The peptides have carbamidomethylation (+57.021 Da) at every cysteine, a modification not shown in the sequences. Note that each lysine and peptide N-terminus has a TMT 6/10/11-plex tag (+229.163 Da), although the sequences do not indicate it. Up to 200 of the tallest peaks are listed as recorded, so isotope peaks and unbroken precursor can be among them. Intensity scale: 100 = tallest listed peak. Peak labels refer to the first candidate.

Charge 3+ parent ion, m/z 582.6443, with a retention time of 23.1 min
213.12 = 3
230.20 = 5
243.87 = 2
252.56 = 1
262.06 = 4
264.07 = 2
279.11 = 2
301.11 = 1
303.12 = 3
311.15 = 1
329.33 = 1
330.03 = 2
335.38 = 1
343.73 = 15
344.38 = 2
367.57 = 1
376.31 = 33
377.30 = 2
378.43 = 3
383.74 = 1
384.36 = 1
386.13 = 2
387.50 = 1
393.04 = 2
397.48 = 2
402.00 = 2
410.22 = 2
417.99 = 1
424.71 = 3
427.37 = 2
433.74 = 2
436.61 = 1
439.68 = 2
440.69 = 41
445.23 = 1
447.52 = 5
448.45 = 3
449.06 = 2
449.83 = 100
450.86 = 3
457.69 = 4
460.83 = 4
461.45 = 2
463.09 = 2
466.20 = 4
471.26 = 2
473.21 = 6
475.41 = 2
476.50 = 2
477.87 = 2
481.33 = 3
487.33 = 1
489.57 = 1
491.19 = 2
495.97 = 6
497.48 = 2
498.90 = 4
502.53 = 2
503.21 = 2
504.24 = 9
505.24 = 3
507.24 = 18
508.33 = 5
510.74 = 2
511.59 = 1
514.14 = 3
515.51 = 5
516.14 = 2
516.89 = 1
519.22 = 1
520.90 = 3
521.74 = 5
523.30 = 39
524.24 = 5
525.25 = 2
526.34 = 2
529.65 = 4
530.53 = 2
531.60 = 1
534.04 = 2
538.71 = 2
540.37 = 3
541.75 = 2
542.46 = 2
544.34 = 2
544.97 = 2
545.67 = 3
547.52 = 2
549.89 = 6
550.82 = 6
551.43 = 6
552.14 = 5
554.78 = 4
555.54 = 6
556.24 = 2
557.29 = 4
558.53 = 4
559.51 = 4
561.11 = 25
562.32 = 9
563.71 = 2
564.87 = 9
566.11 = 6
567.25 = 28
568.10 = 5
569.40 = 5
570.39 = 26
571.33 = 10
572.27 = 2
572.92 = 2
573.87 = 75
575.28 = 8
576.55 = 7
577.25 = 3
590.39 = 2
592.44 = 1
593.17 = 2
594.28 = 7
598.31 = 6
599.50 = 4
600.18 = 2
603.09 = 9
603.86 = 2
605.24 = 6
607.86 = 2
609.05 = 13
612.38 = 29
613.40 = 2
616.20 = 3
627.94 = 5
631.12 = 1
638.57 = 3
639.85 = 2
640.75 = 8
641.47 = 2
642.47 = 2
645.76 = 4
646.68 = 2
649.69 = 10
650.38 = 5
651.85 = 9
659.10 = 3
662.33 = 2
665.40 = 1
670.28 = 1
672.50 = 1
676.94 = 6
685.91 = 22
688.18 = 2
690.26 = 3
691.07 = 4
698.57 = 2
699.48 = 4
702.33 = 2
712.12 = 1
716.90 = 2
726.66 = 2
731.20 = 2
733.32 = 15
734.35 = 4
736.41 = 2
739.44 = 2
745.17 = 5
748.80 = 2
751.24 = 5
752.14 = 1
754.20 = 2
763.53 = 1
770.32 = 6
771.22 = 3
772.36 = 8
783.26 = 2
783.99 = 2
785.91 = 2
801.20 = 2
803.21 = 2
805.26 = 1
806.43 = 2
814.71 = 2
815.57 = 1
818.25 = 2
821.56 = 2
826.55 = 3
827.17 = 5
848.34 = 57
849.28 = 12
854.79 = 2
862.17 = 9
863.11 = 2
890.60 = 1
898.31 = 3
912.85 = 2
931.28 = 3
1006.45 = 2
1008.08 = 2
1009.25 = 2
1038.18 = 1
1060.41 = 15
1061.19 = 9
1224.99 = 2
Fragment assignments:
y1 +K	376.31
y2 +M[Oxidation]	523.30
y3 2+ +Y	343.73
y5 +PD	898.31
y5 2+	449.83
y6 2+ +D	507.24
b2 +IQ	471.26
b3 +V	570.39
b4 +Y	733.32
b5 +D	848.34
b7 +PD	1060.41
b8 2+ +Y	612.38
b9 2+ +M[Oxidation]	685.91
y5-H2O 2+	440.69
y1 M+1	377.30
y2 M+1	524.24
b3 M+1	571.33
b4 M+1	734.35
b5 M+1	849.28
Shortlist: {"IQVYDPDYM[Oxidation]K": "99%"}
Modifications: oxidation on M9 | Formula: C74[13C]8H126N14[15N]2O23S | Calculated monoisotopic mass: 1744.9112 Da | Error: -0.0 ppm | Intensity explained: 40% | Cleavages seen: 7 of 9 | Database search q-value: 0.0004 | Observed mass: 1744.911 Da

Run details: Origin (species): Mus musculus. Experimental condition: material: liver; strain: Collaborative Cross inbred strains (mixed); mixed: 10 Collaborative Cross mice of both sexes plus pooled reference channel. Cleavage enzyme: trypsin. Fragment spectra were generated by CID and measured on Orbitrap Fusion Lumos. Fragments were measured at unit resolution, so match them within 0.5 m/z.